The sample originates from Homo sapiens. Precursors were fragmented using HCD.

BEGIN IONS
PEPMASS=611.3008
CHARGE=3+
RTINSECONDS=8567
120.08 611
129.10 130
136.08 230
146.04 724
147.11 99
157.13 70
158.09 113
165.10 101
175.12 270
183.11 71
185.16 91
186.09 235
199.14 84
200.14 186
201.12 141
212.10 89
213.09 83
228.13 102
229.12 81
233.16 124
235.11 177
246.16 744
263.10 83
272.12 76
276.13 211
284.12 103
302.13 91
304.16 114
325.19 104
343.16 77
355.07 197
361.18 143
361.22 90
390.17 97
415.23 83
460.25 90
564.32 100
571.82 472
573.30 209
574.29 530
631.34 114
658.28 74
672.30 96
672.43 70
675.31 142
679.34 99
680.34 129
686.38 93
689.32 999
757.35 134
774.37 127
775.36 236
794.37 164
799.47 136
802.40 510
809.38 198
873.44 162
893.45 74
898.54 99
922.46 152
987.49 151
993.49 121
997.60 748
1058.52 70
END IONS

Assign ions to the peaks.
689.32 y(6) | 246.16 y(2) | 120.08 imm F | 574.29 y(5) | 802.40 y(7) | 175.12 y(1) | 186.09 internal AN | 276.13 b(2) | 200.14 internal NL-CO | 873.44 y(8) | 987.49 y(9) | 361.18 y(3) | 675.31 b(6) | 201.12 internal LD-CO | 757.35 b(7)-NH3 | 158.09 y(1)-NH3 | 228.13 internal NL | 390.17 b(3) | 672.30 y(6)-NH3 | 460.25 y(4) | 229.12 internal LD | 343.16 internal NLD | 272.12 internal DGV | 658.28 b(6)-NH3 | 1058.52 y(10)

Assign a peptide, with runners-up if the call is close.
FQNLDGVANALDNVDAR
Match confidence: high